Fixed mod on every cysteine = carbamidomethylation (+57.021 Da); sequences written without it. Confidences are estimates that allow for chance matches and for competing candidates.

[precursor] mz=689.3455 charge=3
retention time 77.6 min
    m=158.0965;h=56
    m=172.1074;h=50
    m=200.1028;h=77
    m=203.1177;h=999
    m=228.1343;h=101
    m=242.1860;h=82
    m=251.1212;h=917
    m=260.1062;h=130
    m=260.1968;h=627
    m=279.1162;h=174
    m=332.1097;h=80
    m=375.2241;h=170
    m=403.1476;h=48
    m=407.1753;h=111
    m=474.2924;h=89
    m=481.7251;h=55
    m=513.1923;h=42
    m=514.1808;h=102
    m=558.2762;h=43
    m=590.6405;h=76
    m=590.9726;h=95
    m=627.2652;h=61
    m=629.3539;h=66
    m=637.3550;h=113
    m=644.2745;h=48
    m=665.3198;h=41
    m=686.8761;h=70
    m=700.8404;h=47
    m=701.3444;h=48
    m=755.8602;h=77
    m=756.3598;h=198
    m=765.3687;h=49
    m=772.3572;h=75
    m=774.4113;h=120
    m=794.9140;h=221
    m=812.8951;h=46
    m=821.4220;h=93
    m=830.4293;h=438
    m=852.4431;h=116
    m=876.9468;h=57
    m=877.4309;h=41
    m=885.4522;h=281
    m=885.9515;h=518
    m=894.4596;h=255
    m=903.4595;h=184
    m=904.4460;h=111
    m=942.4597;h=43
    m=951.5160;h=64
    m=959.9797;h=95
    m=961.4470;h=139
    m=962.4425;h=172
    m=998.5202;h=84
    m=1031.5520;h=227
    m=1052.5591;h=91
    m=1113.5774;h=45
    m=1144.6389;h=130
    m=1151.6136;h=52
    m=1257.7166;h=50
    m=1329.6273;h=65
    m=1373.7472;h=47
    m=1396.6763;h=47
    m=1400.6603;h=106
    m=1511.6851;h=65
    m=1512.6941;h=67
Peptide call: FMQASEDLLKEHYVDLK, probability 0.99
Calculated monoisotopic mass: 2065.0190 Da | Precursor mass error: -2.1 ppm | Explained intensity: 59% | Bond coverage: 14 of 16 | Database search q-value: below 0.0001 | Neutral mass: 2065.015 Da | Order not shown by the fragments: S5-E6, L16-K17
Peak labels: 172.1074 is internal QA-CO, 200.1028 is internal QA, 242.1860 is y2-H2O+, 251.1212 is a2+, 260.1062 is internal MQ, 260.1968 is y2+, 279.1162 is b2+, 332.1097 is internal SED, 375.2241 is y3+, 403.1476 is internal ASED, 407.1753 is b3+, 474.2924 is y4+, 637.3550 is y5+, 686.8761 is y11++, 774.4113 is y6+, 794.9140 is y13++, 821.4220 is y14-H2O++, 830.4293 is y14++, 885.4522 is y7-H2O+, 885.9515 is y15-NH3++, 894.4596 is y15++, 903.4595 is y7+, 959.9797 is y16++, 1031.5520 is y8+, 1144.6389 is y9+, 1257.7166 is y10+

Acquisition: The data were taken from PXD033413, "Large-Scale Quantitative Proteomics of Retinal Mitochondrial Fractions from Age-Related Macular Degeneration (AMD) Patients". The sample originates from Homo sapiens. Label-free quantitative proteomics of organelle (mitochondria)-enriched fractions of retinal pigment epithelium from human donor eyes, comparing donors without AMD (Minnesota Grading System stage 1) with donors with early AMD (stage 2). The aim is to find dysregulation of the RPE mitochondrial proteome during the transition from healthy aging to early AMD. Conditions of this sample: material: retinal pigment epithelium, organelle-enriched fraction; clinical group: early AMD (Minnesota Grading System stage 2). Digested with trypsin. The instrument was Orbitrap Fusion Lumos.